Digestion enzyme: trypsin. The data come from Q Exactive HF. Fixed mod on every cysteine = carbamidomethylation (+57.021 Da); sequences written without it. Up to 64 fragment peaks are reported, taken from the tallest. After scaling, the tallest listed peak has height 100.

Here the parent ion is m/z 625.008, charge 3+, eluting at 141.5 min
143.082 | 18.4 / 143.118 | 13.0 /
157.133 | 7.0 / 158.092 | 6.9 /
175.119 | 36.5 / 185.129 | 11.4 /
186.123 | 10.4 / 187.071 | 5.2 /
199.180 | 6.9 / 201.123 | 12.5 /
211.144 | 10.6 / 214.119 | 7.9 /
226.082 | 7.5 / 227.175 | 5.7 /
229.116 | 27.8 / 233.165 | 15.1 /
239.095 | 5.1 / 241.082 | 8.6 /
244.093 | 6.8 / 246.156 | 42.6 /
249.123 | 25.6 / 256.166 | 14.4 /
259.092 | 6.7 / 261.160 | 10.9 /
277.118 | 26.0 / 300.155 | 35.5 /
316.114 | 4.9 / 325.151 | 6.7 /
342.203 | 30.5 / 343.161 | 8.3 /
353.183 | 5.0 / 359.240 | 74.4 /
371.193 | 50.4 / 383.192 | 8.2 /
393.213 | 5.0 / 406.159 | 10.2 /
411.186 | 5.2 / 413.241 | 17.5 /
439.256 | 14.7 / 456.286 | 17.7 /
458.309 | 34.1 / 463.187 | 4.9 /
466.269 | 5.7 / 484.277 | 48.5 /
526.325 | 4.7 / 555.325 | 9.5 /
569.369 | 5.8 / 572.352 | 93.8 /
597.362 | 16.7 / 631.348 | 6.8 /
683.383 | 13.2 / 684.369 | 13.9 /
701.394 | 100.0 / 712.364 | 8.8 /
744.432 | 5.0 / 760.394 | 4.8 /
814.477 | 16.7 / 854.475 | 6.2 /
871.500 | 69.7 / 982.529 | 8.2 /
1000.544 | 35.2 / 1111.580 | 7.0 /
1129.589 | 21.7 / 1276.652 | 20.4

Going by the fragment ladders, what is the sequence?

The neutral mass of the precursor (m/z 625.008, 3+) is 1872.002 Da.

y ions read from the C-terminal end; the starting point is water plus a proton (19.018):
y1 175.119: +156.101 = R
y2 246.156: +71.037 = A
y3 359.240: +113.084 = L/I
y4 458.309: +99.069 = V
y5 572.352: +114.043 = N
y6 701.394: +129.042 = E
y7 814.477: +113.083 = L/I
y8 871.500: +57.023 = G
y9 1000.544: +129.044 = E
y10 1129.589: +129.045 = E
y11 1276.652: +147.063 = F
Beyond the last y ion, up to the whole peptide (MH+): 596.36 = an unresolved gap

Start at 1.007 (a proton) and follow the b series from the N-terminus:
b2 143.082: +142.075 = perhaps A + A
b3 256.166: +113.084 = L/I
b4 371.193: +115.027 = D
b5 484.277: +113.084 = L/I
b6 597.362: +113.085 = L/I
b7 744.432: +147.070 = F

That gives [142.075 Da]LDLLFEEGLENVLAR; these steps do not settle the rest. Read L as L or I.

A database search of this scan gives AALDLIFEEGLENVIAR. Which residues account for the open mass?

142.075 = AA (calculated 142.074)
The whole peptide comes to 1871.999 Da, against 1872.002 measured.

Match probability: 0.99
Marked peaks:
| m/z | ion |
|---|---|
| 143.082 | b2 |
| 157.133 | int(AL-CO) |
| 158.092 | y1-NH3 |
| 175.119 | y1 |
| 185.129 | int(AL) |
| 186.123 | int(NV-CO) |
| 187.071 | int(EG) |
| 199.180 | int(LI-CO) |
| 201.123 | int(LD-CO) |
| 214.119 | int(NV) |
| 226.082 | int(EN-H2O) |
| 227.175 | int(LI) |
| 229.116 | int(LD) |
| 233.165 | int(IF-CO) |
| 241.082 | int(EE-H2O) |
| 244.093 | int(EN) |
| 246.156 | y2 |
| 249.123 | int(FE-CO) |
| 256.166 | b3 |
| 259.092 | int(EE) |
| 261.160 | int(IF) |
| 277.118 | int(FE) |
| 300.155 | int(ALD) |
| 316.114 | int(EEG) |
| 325.151 | int(ENV-H2O) |
| 342.203 | int(LDL) |
| 343.161 | int(ENV) |
| 353.183 | b4-H2O |
| 359.240 | y3 |
| 371.193 | b4 |
| 406.159 | int(FEE) |
| 413.241 | int(ALDL) |
| 458.309 | y4 |
| 466.269 | b5-H2O |
| 484.277 | b5 |
| 555.325 | y5-NH3 |
| 569.369 | a6 |
| 572.352 | y5 |
| 597.362 | b6 |
| 683.383 | y6-H2O |
| 684.369 | y6-NH3 |
| 701.394 | y6 |
| 744.432 | b7 |
| 814.477 | y7 |
| 854.475 | y8-NH3 |
| 871.500 | y8 |
| 982.529 | y9-H2O |
| 1000.544 | y9 |
| 1111.580 | y10-H2O |
| 1129.589 | y10 |
| 1276.652 | y11 |